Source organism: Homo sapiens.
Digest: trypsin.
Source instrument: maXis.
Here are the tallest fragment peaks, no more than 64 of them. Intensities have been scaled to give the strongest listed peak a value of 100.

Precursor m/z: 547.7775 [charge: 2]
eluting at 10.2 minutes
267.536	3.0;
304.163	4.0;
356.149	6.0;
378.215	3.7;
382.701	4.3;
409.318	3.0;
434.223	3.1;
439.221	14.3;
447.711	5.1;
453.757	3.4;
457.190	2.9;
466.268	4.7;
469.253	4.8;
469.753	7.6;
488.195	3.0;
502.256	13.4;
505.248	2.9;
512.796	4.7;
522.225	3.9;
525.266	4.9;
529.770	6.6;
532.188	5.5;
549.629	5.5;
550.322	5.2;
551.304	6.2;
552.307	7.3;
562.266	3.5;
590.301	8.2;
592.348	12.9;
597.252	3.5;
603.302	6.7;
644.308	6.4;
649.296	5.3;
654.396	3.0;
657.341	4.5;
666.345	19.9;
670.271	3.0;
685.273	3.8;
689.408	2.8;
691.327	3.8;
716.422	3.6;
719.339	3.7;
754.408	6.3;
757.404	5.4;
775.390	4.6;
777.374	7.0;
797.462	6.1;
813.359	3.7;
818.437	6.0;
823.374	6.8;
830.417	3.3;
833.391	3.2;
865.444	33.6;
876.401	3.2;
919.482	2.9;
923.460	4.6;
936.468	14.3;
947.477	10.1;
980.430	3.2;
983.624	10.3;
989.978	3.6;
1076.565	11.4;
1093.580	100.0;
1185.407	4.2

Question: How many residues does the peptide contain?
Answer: The peptide has 9 residues.

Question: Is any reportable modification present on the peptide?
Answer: Yes. What should be reported: carbamidomethylation on the N-terminus.

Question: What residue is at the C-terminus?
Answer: Lysine (K).

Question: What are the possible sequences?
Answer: [+57.0215]-TAAQNLYEK - probable, 85%

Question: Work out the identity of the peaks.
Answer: y3 at 439.221 | y4 at 552.307 | y5 at 666.345 | y6-17 at 777.374 | y7 at 865.444 | y8 at 936.468

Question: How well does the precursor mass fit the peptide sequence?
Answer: The computed m/z is 547.7775; the error is therefore +0.1 ppm.